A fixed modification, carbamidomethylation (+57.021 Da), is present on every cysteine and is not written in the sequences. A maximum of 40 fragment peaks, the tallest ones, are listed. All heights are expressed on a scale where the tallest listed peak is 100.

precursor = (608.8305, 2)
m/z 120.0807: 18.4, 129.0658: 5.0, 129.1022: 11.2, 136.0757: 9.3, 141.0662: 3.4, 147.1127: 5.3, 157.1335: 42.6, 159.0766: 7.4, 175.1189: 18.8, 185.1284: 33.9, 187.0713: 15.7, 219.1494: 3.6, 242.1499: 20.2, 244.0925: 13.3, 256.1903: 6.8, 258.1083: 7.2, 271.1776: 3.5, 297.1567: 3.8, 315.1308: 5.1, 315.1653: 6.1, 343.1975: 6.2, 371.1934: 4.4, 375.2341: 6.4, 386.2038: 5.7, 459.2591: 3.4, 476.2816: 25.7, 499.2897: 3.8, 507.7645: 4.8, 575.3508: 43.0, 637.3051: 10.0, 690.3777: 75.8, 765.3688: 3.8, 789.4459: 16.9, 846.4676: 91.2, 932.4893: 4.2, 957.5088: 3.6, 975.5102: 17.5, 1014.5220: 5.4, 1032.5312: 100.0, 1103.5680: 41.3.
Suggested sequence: LAGEGVDVTSLR (firm)
Formula: C51H89N15O19
Monoisotopic mass: 1215.6459 Da
Error: +0.4 ppm
Explained intensity: 86%
Bond coverage: 10 of 11
Protein: Perforin-1 (PRF1, P14222)
Residues: 43-54
Residues whose order the peaks leave open: S10-L11
Peaks accounted for:
m/z 120.0807: 18.4 ?, 129.0658: 5.0 internal AG, 129.1022: 11.2 ?, 136.0757: 9.3 ?, 141.0662: 3.4 ?, 147.1127: 5.3 ?, 157.1335: 42.6 a_2, 159.0766: 7.4 internal GE-CO, 175.1189: 18.8 y_1, 185.1284: 33.9 b_2, 187.0713: 15.7 internal GE, 219.1494: 3.6 ?, 242.1499: 20.2 b_3, 244.0925: 13.3 internal GEG, 256.1903: 6.8 ?, 258.1083: 7.2 internal AGE, 271.1776: 3.5 y_2-NH3, 297.1567: 3.8 ?, 315.1308: 5.1 internal AGEG, 315.1653: 6.1 ?, 343.1975: 6.2 a_4, 371.1934: 4.4 b_4, 375.2341: 6.4 y_3, 386.2038: 5.7 ?, 459.2591: 3.4 y_4-NH3, 476.2816: 25.7 y_4, 499.2897: 3.8 ?, 507.7645: 4.8 y_10-H2O 2+, 575.3508: 43.0 y_5, 637.3051: 10.0 ?, 690.3777: 75.8 y_6, 765.3688: 3.8 ?, 789.4459: 16.9 y_7, 846.4676: 91.2 y_8, 932.4893: 4.2 ?, 957.5088: 3.6 ?, 975.5102: 17.5 y_9, 1014.5220: 5.4 y_10-H2O, 1032.5312: 100.0 y_10, 1103.5680: 41.3 y_11.

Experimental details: Material from Homo sapiens was analysed. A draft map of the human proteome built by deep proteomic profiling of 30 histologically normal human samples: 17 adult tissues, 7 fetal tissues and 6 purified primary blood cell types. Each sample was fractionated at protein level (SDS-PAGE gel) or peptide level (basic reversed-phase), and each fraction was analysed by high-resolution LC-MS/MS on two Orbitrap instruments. Fragmentation was carried out by HCD.